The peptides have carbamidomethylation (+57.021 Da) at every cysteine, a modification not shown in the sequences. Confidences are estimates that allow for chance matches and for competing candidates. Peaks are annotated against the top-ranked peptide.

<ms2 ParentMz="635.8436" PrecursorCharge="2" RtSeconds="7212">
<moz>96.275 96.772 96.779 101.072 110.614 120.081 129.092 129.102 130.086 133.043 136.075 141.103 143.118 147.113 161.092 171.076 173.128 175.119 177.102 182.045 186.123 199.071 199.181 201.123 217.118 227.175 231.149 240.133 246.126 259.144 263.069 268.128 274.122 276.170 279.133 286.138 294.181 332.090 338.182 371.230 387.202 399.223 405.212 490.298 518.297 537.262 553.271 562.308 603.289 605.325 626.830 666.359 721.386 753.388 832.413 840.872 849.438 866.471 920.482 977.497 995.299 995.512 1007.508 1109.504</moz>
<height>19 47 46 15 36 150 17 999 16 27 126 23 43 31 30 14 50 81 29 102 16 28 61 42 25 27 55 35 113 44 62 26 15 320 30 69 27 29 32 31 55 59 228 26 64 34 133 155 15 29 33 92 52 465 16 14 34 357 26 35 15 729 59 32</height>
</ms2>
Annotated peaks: 175.119 = y1 +R; 338.182 = y2 +Y; 553.271 = y4 +SQ; 666.359 = y5 +L; 753.388 = y6 +S; 866.471 = y7 +I; 995.512 = y8 +E; 562.308 = y9^2 +K; 276.170 = b2 +FK; 405.212 = b3 +E; 518.297 = b4 +I; 605.325 = b5 +S; 849.438 = y7-NH3; 977.497 = y8-H2O; 259.144 = b2-NH3; 387.202 = b3-H2O; 490.298 = a4; 173.128 = IS-CO internal; 201.123 = IS internal; 371.230 = KEI internal; 101.072 = Q immonium; 120.081 = F immonium; 136.075 = Y immonium
Assignment: FKEISLSQYR
Reliability: almost certain, 99%
Modified residues: none | Theoretical neutral mass: 1269.6717 Da | Precursor neutral mass: 1269.673 Da | Cleavage: one end was not made by the enzyme | Order not fixed by the main ion series: S7-Q8

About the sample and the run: Digestion of the proteins employed trypsin. Spectra from Q Exactive, fragmentation method HCD.